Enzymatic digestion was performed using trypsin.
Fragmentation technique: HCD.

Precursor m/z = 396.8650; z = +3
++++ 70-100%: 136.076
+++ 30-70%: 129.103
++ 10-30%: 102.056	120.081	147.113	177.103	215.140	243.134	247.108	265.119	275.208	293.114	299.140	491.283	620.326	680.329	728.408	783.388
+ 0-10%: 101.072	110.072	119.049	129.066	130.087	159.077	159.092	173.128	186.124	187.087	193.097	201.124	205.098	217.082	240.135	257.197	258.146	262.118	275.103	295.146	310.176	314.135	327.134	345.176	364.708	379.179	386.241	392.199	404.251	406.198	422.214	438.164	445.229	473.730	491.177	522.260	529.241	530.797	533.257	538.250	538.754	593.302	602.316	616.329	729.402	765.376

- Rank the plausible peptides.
  LEYYESEKK
Assignment confidence: very strong, 99%

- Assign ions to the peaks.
  - y1, 147.113
- y2, 275.208
- y3, 404.251
- y4, 491.283
- y5, 620.326
- y6, 783.388
- y6++, 392.199
- y7++, 473.730
- y8++, 538.250
- b2, 243.134
- b3, 406.198
- y1-H2O, 129.103
- y1-NH3, 130.087
- y2-H2O, 257.197
- y3-H2O, 386.241
- y5-H2O, 602.316
- y6-H2O, 765.376
- y8-H2O++, 529.241
- a2, 215.140
- internal ES, 217.082
- internal EK-H2O, 240.135
- internal EK, 258.146
- internal EY-CO, 265.119
- internal EY-H2O, 275.103
- internal EY, 293.114
- internal YY-CO, 299.140
- internal YY, 327.134
- internal SEK, 345.176
- imm. E, 102.056
- imm. Y, 136.076

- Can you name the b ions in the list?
  b2 and b3.

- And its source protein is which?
  Insulin receptor substrate 2 (IRS2, Q9Y4H2), residues 73 to 81.

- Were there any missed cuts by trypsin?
  Total missed: 1 (after K8).

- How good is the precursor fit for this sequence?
  Error in ppm: +1.8 (calculated m/z 396.8643).